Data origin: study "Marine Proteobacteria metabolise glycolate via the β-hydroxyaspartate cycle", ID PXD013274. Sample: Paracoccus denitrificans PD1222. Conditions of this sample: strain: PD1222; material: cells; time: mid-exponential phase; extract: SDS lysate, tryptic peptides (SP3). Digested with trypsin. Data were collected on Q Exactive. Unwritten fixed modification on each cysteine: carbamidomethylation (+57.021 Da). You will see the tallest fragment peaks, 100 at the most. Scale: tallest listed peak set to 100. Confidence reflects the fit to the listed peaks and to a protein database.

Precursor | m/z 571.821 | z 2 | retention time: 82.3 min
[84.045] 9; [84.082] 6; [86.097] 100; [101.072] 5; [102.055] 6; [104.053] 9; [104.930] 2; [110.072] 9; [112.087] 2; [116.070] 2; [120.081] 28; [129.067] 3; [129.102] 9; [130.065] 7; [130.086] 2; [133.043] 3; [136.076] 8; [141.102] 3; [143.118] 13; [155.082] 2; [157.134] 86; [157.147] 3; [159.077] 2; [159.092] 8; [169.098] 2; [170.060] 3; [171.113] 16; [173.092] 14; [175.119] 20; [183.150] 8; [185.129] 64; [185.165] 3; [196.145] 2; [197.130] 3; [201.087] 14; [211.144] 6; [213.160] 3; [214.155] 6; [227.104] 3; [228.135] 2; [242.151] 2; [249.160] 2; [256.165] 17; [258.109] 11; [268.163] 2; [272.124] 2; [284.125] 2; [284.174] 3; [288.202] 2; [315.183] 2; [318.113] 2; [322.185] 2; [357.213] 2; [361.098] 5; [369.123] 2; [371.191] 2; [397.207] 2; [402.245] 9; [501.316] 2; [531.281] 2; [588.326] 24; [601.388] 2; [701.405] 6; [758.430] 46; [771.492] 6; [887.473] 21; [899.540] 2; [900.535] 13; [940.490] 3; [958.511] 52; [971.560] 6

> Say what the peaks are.
y1: 175.119
y2: 288.202
y3: 402.245
y4: 588.326
y5: 701.405
y6: 758.430
y7: 887.473
y8: 958.511
b2: 185.129
b3: 256.165
y8-18: 940.490
a2: 157.134
internal GL-28: 143.118
internal GL: 171.113
internal AE-28: 173.092
internal AE: 201.087
internal NL: 228.135
internal AEG: 258.109
internal LAEG: 371.191
immonium E-18: 84.045
immonium L/I: 86.097
immonium E: 102.055
immonium R-17: 112.087
immonium W: 159.092

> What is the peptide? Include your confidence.
ALAEGLWNLR
Probability correct: 0.99
Not ruled out: none in contention